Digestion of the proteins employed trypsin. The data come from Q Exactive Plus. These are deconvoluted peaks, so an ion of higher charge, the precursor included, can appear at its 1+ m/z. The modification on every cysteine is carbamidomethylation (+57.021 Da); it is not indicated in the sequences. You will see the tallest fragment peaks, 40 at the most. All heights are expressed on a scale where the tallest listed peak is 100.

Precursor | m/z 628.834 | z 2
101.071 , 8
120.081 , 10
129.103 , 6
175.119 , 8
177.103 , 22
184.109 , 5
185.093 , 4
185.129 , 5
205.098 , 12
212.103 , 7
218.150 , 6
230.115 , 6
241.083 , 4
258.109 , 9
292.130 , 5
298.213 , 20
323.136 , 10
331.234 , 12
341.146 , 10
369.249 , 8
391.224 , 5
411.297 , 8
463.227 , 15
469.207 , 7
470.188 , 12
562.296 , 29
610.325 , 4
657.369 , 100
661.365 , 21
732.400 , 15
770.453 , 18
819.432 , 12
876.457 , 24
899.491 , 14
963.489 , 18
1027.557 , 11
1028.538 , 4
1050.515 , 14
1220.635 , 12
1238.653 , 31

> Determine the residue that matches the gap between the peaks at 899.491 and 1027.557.
Measured gap 128.066 versus residue mass 128.059: a match to glutamine (Q).

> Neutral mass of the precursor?
Neutral mass: 1255.653 Da; formula: (m/z − 1.00728) × 2.

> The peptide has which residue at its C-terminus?
Arginine, symbol R.

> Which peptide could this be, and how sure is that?
QTQELPGTQVR
How sure: 99%
Other contenders: none in contention

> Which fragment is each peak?
101.071 -> a1, 175.119 -> y1, 212.103 -> b2-H2O, 230.115 -> b2, 341.146 -> b3-NH3, 469.207 -> b4-H2O, 470.188 -> b4-NH3, 657.369 -> y6, 770.453 -> y7, 899.491 -> y8, 1027.557 -> y9